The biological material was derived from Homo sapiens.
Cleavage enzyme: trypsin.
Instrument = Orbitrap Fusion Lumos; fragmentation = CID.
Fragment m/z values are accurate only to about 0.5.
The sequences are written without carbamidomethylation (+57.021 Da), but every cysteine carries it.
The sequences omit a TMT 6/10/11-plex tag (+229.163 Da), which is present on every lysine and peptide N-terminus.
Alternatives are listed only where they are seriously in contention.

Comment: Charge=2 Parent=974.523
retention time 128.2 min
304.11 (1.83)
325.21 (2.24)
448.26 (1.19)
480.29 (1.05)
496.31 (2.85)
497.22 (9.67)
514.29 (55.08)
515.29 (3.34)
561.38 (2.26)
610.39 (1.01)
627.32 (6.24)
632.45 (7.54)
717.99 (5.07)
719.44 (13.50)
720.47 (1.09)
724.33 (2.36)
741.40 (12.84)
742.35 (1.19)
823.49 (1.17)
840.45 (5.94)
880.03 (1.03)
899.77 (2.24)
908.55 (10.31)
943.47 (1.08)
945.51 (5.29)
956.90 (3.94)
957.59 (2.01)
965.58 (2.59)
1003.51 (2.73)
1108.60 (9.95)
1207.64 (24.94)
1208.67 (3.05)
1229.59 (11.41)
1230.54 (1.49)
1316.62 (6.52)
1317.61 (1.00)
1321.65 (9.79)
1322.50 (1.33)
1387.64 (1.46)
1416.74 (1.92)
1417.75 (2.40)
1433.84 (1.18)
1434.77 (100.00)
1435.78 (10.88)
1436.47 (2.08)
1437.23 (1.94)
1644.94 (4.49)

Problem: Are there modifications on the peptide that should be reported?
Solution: None to report.

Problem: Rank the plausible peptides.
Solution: AFLASPEYVNLPINGN (almost certain, 99%)

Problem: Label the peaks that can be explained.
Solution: y3 at 304.11, b2 at 448.26, y5-H2O at 496.31, y5-NH3 at 497.22, y5 at 514.29, y5 M+1 at 515.29, b3 at 561.38, y6 at 627.32, b4 at 632.45, b5 at 719.44, b5 M+1 at 720.47, y7-NH3 at 724.33, y7 at 741.40, y7 M+1 at 742.35, y8 at 840.45, b7 at 945.51, precursor-H2O 2+ at 965.58, y9 at 1003.51, b8 at 1108.60, b9 at 1207.64, b9 M+1 at 1208.67, y11 at 1229.59, y11 M+1 at 1230.54, y12 at 1316.62, y12 M+1 at 1317.61, b10 at 1321.65, b10 M+1 at 1322.50, b11-H2O at 1416.74, b11-NH3 at 1417.75, b11 at 1434.77, b11 M+1 at 1435.78, b13 at 1644.94

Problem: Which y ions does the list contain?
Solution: y3, y5, y6, y7, y8, y9, y11 and y12.

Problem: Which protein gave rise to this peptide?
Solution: Glutathione S-transferase P (GSTP1, P09211), residues 192 to 207.

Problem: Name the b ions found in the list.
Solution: b2, b3, b4, b5, b7, b8, b9, b10, b11 and b13.

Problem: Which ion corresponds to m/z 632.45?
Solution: Identity of m/z 632.45: b4 - the first 4 residues (AFLA), charge 1+.